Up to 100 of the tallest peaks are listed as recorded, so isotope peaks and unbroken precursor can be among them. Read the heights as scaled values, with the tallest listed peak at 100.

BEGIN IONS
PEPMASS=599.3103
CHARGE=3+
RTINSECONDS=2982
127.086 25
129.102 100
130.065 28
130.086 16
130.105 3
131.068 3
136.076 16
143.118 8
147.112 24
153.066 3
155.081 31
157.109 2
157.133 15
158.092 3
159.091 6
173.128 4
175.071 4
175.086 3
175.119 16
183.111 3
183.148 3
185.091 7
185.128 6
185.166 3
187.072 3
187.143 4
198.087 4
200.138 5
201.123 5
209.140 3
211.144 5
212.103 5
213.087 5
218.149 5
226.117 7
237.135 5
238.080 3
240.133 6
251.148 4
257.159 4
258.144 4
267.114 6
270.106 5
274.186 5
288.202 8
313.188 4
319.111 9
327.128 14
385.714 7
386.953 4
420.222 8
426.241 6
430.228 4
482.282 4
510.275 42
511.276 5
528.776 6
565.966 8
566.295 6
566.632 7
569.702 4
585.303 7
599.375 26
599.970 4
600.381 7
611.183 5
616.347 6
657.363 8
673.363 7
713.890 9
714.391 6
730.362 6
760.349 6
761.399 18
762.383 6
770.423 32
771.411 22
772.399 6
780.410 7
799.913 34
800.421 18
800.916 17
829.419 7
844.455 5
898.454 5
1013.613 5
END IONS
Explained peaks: 129.10 = y1-H2O | 130.09 = y1-NH3 | 130.11 = y1-H2O iso1 | 147.11 = y1 | 159.09 = immonium W | 198.09 = b2 | 251.15 = y4-H2O++ | 270.11 = internal PGD | 313.19 = internal PSK | 385.71 = y7++ | 420.22 = y3 | 565.97 = y16+++ | 566.30 = y16+++ iso1 | 566.63 = y16+++ iso2 | 616.35 = y5 | 673.36 = y6 | 713.89 = y13++ | 714.39 = y13++ iso1 | 770.42 = y7 | 771.41 = y14++ | 799.91 = y15++ | 800.42 = y15++ iso1 | 800.92 = y15++ iso2 | 898.45 = precursor++
Best match: [Carbamyl]-GPGDSTRPSKPGPVSWK
Reliability: 0.99
Modified residues: carbamylation on the N-terminus
Precursor mass error: +4.3 ppm
Intensity explained: 42%
Cleavages seen: 9 of 16
Protein: Protein SCO1 homolog, mitochondrial (SCO1, O75880)
Position in protein: 80-96
Taxon: Homo sapiens

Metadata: Sample species: Homo sapiens. Experimental condition: material: cultured cells; fraction: HILIC fraction 13. The digest was prepared with trypsin. Fragmentation | HCD.